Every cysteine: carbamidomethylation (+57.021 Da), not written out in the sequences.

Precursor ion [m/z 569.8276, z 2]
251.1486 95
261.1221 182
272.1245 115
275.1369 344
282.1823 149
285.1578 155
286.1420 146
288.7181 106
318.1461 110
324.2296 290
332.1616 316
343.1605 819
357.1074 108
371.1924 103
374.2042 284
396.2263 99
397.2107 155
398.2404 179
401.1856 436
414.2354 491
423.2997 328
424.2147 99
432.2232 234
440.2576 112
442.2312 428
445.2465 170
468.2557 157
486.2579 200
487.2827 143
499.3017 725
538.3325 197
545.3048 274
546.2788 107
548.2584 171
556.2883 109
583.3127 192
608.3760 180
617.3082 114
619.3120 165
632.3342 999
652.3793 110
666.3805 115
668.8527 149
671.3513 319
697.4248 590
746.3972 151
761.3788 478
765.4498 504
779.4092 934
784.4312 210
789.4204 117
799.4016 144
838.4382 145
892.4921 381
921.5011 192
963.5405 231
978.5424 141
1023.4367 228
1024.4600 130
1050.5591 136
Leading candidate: AGVDVPILVGGAA
ID confidence: 99%
Modified residues: none; Elemental formula: C51H87N13O16; Precursor error: +1.1 ppm; Cleavages seen: 5 of 12; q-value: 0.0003; Source protein: Methionine synthase (metH, Q1DAW7); Termini: one end was not made by the enzyme
Assigned peaks:
int(GVD): 272.1245
y4: 275.1369
int(VGGA): 285.1578
int(PIL): 324.2296
b4: 343.1605
int(GVDV): 371.1924
y5: 374.2042
a5: 414.2354
int(VPIL): 423.2997
b5-H2O: 424.2147
b5: 442.2312
y6: 487.2827
b7: 652.3793
y8: 697.4248
b8: 765.4498

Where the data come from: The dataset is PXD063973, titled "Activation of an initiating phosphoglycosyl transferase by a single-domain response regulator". The biological material was derived from Myxococcus xanthus DK 1622. Recorded for this sample: strain: DK1622 background; material: cells. Proteins were cut into peptides with trypsin. The peptide ions were fragmented by HCD; the mass spectrometer was Orbitrap Exploris 480.